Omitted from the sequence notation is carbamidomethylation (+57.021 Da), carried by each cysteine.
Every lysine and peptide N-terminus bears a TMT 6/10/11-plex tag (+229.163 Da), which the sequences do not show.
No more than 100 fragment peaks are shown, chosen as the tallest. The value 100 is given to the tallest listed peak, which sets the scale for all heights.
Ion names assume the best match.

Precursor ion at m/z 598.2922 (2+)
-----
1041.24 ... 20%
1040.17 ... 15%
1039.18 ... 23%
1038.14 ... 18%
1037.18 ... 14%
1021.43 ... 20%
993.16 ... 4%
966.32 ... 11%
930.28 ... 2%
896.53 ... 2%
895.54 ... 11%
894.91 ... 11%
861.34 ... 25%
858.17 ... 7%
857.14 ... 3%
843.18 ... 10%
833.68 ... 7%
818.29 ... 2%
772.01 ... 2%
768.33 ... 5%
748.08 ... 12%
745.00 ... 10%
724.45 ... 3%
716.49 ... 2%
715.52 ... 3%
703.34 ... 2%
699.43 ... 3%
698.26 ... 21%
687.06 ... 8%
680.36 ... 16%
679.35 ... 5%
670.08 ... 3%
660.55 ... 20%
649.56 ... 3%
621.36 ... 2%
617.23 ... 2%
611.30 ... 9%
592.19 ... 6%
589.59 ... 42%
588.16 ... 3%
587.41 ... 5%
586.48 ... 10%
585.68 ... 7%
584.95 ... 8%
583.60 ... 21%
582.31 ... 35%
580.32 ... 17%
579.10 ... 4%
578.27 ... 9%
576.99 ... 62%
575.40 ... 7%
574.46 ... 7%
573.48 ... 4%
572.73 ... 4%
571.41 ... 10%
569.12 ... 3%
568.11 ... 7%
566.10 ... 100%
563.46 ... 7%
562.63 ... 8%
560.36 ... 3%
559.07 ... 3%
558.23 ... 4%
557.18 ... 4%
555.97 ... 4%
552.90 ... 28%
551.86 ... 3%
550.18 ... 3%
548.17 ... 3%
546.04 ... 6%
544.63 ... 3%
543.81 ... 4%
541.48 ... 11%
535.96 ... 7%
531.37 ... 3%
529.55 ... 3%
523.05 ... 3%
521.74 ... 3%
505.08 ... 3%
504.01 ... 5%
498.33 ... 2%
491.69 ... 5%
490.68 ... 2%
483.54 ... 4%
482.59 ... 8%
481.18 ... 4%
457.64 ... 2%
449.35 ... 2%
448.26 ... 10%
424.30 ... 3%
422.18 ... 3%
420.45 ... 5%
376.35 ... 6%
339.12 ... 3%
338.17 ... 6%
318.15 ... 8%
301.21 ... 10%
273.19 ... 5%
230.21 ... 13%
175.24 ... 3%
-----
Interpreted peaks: {"273.19": "a1", "301.21": "b1", "318.15": "y2-17", "448.26": "b2", "449.35": "b2 13C", "481.18": "y3-17", "584.95": "y4", "589.59": "parent-18(2+)", "611.30": "b3", "680.36": "b4-18", "698.26": "b4", "699.43": "b4 13C", "748.08": "y5", "861.34": "b5", "895.54": "y6", "896.53": "y6 13C", "1021.43": "b6"}
Possible sequences:
1) AFYSYCR, confident, 99%
PTMs: only the fixed ones
Formula: C52[13C]4H79N12[15N]O14S
Calculated mass: 1194.5695 Da
Precursor error: +0.3 ppm
Share of listed intensity explained: 23%
Backbone bonds with an ion: 6 of 6
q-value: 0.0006
From protein: Protein DOP1B (DOP1B, Q9Y3R5)
Protein positions: 391-397
Species: Homo sapiens
Neutral mass: 1194.570 Da
Order taken from the database: none

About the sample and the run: Sample origin: Homo sapiens. Protein cleavage by trypsin. Precursors were fragmented using CID; instrument: Orbitrap Fusion. Fragment m/z values are accurate only to about 0.5.